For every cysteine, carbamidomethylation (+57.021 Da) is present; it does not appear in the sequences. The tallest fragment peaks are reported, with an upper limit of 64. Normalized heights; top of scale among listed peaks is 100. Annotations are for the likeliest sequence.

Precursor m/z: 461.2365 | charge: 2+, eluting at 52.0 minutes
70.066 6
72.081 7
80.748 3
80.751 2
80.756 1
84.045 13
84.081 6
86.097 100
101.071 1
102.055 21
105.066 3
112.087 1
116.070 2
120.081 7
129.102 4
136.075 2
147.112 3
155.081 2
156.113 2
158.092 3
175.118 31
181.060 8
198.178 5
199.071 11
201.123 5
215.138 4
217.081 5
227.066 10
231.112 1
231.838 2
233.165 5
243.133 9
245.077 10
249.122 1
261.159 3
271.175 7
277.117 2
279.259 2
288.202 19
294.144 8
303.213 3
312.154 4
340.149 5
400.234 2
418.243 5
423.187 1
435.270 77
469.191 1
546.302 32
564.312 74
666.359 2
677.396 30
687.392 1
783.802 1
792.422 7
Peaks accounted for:
| m/z | ion |
|---|---|
| 175.12 | y(1) +R |
| 288.20 | y(2) +L |
| 435.27 | y(3) +F |
| 564.31 | y(4) +E |
| 677.40 | y(5) +L |
| 792.42 | y(6) +D |
| 245.08 | b(2) +ED |
| 158.09 | y(1)-17 |
| 271.18 | y(2)-17 |
| 418.24 | y(3)-17 |
| 546.30 | y(4)-18 |
| 227.07 | b(2)-18 |
| 340.15 | b(3)-18 |
| 469.19 | b(4)-18 |
| 102.06 | a(1) |
| 217.08 | a(2) |
| 215.14 | internal LE-28 |
| 233.17 | internal FL-28 |
| 243.13 | internal LE |
| 249.12 | internal EF-28 |
| 261.16 | internal FL |
| 277.12 | internal EF |
| 84.05 | E-18 immonium |
| 86.10 | L/I immonium |
| 112.09 | R-17 immonium |
| 120.08 | F immonium |
Proposed peptide: EDLEFLR (very high)
Chemical formula: C41H64N10O14 | Monoisotopic mass: 920.4603 Da | Mass error: -2.1 ppm | Bonds covered: 6 of 6 | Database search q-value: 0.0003 | Source protein: Putative neuronal calcium sensor (A0A3Q0KH73) | Location: 14-20 | Organism: Schistosoma mansoni

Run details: Sample source (organism): Schistosoma mansoni. Recorded for this sample: material: esophageal fragment of adult worm; time: adult, 45 days after mouse infection. The proteins underwent trypsin digestion. These spectra were measured on Q Exactive HF.